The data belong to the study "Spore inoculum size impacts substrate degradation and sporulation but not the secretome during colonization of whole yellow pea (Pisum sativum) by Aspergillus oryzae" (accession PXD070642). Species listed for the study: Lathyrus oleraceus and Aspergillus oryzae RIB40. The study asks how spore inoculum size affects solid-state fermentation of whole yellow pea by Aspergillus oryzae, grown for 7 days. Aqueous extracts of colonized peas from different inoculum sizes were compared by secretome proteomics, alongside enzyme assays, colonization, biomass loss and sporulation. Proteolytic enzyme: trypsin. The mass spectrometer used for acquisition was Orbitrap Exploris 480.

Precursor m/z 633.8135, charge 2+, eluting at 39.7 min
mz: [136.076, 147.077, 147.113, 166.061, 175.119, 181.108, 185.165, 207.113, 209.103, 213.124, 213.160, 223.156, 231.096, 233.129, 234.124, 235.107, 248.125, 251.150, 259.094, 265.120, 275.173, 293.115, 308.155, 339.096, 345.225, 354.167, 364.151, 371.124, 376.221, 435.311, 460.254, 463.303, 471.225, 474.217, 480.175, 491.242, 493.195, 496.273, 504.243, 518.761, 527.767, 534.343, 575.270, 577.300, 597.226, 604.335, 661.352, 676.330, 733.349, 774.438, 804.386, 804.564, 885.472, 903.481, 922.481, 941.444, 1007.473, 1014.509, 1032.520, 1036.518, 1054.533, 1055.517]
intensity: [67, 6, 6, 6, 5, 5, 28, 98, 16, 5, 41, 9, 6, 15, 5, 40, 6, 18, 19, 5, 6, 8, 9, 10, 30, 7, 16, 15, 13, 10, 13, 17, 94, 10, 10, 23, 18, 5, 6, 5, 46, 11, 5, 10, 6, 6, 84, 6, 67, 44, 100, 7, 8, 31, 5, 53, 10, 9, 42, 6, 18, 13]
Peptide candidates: {"AYEEIGLDTQK": 0.99}
Molecular formula: C55H87N13O21; Precursor mass error: -1.2 ppm; Intensity explained: 39%; Bond coverage: 9 of 10; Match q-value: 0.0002; Source protein: chitinase (AO090020000207, Q2U4T9); Location: 230-240; Taxon: Aspergillus oryzae; Neutral mass: 1265.612 Da
Ion assignments: 136.076 = Imm-Y; 147.113 = y1; 207.113 = a2; 235.107 = b2; 275.173 = y2; 364.151 = b3; 376.221 = y3; 474.217 = y4-NH3; 491.242 = y4; 493.195 = b4; 604.335 = y5; 661.352 = y6; 774.438 = y7; 885.472 = y8-H2O; 903.481 = y8; 1014.509 = y9-H2O; 1032.520 = y9